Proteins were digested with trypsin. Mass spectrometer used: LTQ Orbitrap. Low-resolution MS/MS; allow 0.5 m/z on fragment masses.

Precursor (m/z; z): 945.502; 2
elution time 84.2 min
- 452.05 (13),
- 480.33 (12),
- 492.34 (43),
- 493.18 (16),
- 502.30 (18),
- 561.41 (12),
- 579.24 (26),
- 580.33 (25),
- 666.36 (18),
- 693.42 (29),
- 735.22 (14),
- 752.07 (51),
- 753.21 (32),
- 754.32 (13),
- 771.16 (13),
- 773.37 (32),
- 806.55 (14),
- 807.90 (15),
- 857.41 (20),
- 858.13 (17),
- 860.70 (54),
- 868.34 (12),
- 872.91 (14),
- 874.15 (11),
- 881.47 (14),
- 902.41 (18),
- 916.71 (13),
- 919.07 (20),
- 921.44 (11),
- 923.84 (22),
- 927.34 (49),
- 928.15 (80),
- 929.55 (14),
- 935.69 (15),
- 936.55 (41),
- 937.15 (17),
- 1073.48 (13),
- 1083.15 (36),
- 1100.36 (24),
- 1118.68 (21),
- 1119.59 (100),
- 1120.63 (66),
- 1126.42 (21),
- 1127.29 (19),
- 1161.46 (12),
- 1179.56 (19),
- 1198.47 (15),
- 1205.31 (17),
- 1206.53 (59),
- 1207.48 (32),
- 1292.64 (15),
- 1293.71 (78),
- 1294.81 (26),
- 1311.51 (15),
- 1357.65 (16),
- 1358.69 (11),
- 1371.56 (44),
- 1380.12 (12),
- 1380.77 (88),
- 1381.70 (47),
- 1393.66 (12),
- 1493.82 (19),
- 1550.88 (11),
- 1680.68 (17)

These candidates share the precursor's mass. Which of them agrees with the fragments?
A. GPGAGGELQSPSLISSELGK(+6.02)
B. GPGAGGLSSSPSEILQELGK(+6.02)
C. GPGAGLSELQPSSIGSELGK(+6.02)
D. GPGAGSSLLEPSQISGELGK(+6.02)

B, namely GPGAGGLSSSPSEILQELGK(+6.02). Matched ions (b and y): 6 for A, 15 for B, 6 for C and 7 for D.

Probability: 0.99
What each peak is: 492.34 b7-18, 493.18 b7-18 isotope, 579.24 b8-18, 580.33 y5, 666.36 b9-18, 693.42 y6, 806.55 y7, 868.34 b11, 935.69 y8, 936.55 precursor-18^2, 1119.59 y10, 1120.63 y10 isotope, 1179.56 b14-18, 1206.53 y11, 1207.48 y11 isotope, 1292.64 b15-18, 1293.71 y12, 1294.81 y12 isotope, 1380.77 y13, 1381.70 y13 isotope, 1493.82 y14, 1550.88 y15